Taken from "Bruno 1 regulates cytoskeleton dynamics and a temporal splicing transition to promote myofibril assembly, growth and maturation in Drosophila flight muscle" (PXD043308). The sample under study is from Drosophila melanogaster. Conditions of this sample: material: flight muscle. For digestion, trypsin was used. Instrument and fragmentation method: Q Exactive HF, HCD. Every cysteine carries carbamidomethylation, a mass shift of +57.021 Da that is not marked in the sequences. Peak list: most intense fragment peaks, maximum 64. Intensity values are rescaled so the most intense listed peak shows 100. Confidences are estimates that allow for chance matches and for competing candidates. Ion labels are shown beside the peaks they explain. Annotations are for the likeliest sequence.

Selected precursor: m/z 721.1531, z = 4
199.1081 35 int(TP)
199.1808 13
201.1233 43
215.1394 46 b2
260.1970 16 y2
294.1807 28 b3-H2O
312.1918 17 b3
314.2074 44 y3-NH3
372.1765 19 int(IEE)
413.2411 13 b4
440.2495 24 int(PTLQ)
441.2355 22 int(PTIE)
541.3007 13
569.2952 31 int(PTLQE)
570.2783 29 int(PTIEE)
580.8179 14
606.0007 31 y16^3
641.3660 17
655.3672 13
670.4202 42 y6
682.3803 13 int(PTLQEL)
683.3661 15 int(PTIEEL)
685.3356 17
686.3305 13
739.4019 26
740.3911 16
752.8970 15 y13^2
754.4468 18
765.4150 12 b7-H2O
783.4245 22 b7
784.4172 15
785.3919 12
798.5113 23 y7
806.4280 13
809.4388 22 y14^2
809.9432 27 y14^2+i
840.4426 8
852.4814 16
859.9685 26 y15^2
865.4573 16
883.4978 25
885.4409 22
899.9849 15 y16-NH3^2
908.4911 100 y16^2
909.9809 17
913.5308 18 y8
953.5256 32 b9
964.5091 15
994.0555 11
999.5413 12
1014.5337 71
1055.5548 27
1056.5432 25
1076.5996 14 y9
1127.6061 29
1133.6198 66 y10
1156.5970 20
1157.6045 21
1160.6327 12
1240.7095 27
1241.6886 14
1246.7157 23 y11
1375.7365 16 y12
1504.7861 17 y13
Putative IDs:
  ITPTLQELGIPTIEELGYDKPELALK (98%)
Modified residues: none | Molecular formula: C132H217N29O42 | Monoisotopic mass: 2880.5736 Da | Explained intensity: 58% | Backbone bonds with an ion: 17 of 25 | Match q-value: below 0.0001 | From protein: Cytochrome c oxidase subunit 5A, mitochondrial (COX5A, Q94514)
Further peaks fit a co-eluting peptide: VALTGLTVAEYFR (2+), giving 685.3356: y5 | 885.4409: y7 | 1055.5548: y9 | 1156.5970: y10